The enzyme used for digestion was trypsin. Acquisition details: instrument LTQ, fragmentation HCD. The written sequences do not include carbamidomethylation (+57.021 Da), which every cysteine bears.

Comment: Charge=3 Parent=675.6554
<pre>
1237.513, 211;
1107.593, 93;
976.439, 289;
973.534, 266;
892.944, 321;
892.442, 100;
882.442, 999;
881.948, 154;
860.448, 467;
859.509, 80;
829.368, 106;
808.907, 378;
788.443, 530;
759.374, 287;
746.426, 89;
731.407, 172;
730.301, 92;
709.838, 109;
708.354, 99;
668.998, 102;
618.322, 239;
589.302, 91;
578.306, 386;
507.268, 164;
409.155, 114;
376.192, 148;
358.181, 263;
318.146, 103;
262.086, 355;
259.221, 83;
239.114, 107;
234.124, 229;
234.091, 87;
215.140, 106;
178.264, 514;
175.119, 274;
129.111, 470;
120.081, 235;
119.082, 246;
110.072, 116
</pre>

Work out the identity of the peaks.
y1+ = 175.119; y4+ = 507.268; y5+ = 578.306; y7+ = 788.443; y12++ = 709.838; y13++ = 759.374; y14++ = 808.907; y15++ = 882.442; b2+ = 262.086; b3+ = 409.155; b10+ = 1237.513; a2+ = 234.091; F immonium = 120.081

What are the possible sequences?
1) TCFVVDRDEDPIAGFQR | 99%

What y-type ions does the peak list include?
y1, y4, y5, y7, y12, y13, y14 and y15.

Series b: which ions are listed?
b2, b3 and b10.

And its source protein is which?
Hypothetical conserved protein (RHE_CH02924, Q2K645), residues 38 to 54.